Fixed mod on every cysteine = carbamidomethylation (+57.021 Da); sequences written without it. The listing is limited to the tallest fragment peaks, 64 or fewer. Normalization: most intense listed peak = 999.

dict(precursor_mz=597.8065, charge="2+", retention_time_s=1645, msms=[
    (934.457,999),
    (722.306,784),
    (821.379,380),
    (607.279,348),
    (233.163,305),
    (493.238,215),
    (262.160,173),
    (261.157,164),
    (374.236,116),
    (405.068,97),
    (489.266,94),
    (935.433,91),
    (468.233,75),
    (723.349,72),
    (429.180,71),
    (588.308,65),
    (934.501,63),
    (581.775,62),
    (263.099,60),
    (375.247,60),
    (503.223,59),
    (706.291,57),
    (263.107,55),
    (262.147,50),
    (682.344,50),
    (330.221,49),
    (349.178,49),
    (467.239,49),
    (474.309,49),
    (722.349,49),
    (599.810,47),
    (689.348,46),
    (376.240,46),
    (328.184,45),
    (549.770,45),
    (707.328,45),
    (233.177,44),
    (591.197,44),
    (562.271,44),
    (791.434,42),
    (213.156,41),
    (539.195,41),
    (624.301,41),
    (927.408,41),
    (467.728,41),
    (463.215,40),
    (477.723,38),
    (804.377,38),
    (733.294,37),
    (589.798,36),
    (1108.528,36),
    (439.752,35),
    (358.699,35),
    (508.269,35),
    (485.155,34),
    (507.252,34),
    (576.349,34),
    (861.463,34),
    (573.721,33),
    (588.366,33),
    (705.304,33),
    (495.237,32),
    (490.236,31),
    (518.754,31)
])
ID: FIIVDNGSSSR (0.99)
Modified residues: none | Mass error: -4.7 ppm | Matched intensity: 55% | Bonds covered: 7 of 10 | Source protein: Rhamnosyl transferase (CCNA_00497, A0A0H3C6Z5) | Position in protein: 51-61 | Protein's organism: Caulobacter vibrioides | Observed mass: 1193.598 Da
Peak annotations: y2 at 262.147, y3 at 349.178, y5 at 493.238, y6 at 607.279, y7 at 722.306, y8 at 821.379, y9 at 934.457, y9²⁺ at 467.728, b2 at 261.157, a2 at 233.163, internal IVD at 328.184

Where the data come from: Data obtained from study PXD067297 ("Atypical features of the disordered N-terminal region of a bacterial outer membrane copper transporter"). Origin (species): Caulobacter vibrioides NA1000. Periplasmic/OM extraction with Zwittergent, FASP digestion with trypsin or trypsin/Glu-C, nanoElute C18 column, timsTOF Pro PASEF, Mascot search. Recorded for this sample: strain: NA1000; medium: PYE. The digesting enzyme was trypsin. Data acquired on timsTOF Pro.